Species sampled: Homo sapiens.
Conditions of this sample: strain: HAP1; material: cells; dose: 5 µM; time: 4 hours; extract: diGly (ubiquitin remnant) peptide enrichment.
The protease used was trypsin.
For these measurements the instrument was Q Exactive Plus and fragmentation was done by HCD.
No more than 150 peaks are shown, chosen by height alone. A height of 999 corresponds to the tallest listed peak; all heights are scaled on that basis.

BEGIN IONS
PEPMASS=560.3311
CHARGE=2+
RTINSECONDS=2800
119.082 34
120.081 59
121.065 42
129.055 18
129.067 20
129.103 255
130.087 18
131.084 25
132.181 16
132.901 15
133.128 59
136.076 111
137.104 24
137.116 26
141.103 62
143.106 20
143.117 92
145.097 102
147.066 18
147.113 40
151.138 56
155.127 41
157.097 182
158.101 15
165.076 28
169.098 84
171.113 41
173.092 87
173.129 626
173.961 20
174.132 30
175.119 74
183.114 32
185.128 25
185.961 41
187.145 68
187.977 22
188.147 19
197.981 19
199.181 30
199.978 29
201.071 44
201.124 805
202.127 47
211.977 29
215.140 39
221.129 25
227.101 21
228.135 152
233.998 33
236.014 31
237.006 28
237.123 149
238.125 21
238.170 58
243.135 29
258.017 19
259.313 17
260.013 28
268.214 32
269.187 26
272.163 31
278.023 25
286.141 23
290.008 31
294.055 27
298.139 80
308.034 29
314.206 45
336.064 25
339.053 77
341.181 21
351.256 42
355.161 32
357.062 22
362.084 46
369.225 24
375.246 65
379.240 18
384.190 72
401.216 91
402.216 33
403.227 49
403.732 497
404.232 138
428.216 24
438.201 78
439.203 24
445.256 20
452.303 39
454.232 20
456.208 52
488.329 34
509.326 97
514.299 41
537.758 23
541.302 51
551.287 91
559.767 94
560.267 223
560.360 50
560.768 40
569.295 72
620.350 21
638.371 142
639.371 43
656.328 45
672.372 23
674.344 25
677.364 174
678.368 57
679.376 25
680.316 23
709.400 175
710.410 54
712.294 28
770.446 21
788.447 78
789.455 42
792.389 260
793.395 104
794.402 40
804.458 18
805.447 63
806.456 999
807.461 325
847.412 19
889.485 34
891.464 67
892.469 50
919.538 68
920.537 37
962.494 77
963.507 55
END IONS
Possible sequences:
  SLIPAEGTLSK(+4) [99%]
Mods: a SILAC label on K11; Molecular formula: C49H82[2H]4N12O17; Precursor error: -0.8 ppm; Protein match: RNA-binding protein 34 (RBM34, P42696); Location: 218-228
Peaks accounted for: y1 = 151.138, y2 = 238.170, y3 = 351.256, y4 = 452.303, y5 = 509.326, y6 = 638.371, y7 = 709.400, y8 = 806.456, y8^2 = 403.732, y9 = 919.538, b2 = 201.124, b3 = 314.206, y1-H2O = 133.128, y6-H2O = 620.350, y8-H2O = 788.447, b2-H2O = 183.114, a2 = 173.129, int. PA-CO = 141.103, int. PA = 169.098, int. TL-CO = 187.145, int. TL = 215.140, int. GTL = 272.163, int. PAE = 298.139, int. PAEG = 355.161, int. PAEGT = 456.208, int. PAEGTL = 569.295, a2 isotope = 174.132, int. TL-CO isotope = 188.147, b2 isotope = 202.127, y8^2 isotope = 404.232, y6 isotope = 639.371, y7 isotope = 710.410, y8-H2O isotope = 789.455, y8 isotope = 807.461, y9 isotope = 920.537